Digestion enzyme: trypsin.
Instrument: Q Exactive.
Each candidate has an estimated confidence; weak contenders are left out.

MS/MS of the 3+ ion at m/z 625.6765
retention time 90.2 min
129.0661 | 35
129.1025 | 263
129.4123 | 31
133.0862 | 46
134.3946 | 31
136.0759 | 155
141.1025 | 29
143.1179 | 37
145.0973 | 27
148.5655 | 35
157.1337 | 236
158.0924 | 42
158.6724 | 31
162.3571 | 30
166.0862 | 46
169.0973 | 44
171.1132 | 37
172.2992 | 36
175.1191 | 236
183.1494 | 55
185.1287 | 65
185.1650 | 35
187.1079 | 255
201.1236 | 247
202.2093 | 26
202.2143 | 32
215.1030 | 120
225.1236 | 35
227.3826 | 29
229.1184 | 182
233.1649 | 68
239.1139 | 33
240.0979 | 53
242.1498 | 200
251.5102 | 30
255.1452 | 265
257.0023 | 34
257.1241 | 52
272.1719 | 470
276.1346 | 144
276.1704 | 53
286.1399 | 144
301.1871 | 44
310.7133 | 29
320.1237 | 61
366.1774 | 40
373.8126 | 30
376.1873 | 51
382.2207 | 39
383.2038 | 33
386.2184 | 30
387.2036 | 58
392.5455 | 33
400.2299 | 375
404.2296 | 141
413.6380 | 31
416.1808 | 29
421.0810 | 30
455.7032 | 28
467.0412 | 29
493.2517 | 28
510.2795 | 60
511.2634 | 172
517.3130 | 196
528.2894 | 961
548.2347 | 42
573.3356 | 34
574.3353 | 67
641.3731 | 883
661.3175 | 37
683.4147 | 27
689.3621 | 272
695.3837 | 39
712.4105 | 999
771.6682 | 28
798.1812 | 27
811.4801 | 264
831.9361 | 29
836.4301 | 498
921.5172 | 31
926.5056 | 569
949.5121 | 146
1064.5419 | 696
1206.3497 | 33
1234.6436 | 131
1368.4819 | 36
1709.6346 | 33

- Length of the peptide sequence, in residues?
  16 residues in total.

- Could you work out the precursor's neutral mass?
  The neutral mass is 1874.008 Da, from (m/z − 1.00728) × 3.

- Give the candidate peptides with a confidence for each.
  KFQIGDFIDVAIQQPR, 99%

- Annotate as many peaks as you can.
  {"175.1191": "y(1)", "272.1719": "y(2)", "400.2299": "y(3)", "528.2894": "y(4)", "641.3731": "y(5)", "712.4105": "y(6)", "811.4801": "y(7)", "926.5056": "y(8)", "276.1704": "b(2)", "404.2296": "b(3)", "517.3130": "b(4)", "574.3353": "b(5)", "689.3621": "b(6)", "836.4301": "b(7)", "949.5121": "b(8)", "1064.5419": "b(9)", "1234.6436": "b(11)", "158.0924": "y(1)-17", "255.1452": "y(2)-17", "382.2207": "y(3)-18", "383.2038": "y(3)-17", "510.2795": "y(4)-18", "511.2634": "y(4)-17", "695.3837": "y(6)-17", "386.2184": "b(3)-18", "387.2036": "b(3)-17", "921.5172": "a(8)", "143.1179": "IG-28 internal", "157.1337": "AI-28 internal", "171.1132": "IG internal", "185.1287": "AI internal", "187.1079": "DV-28 internal", "201.1236": "ID-28 internal", "215.1030": "DV internal", "229.1184": "ID internal", "242.1498": "QI internal", "257.1241": "QQ internal", "276.1346": "FQ internal", "286.1399": "IGD internal", "320.1237": "GDF internal", "376.1873": "DFI internal"}

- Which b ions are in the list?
  b2, b3, b4, b5, b6, b7, b8, b9 and b11.

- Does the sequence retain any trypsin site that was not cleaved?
  Count: 1. Location: after K1.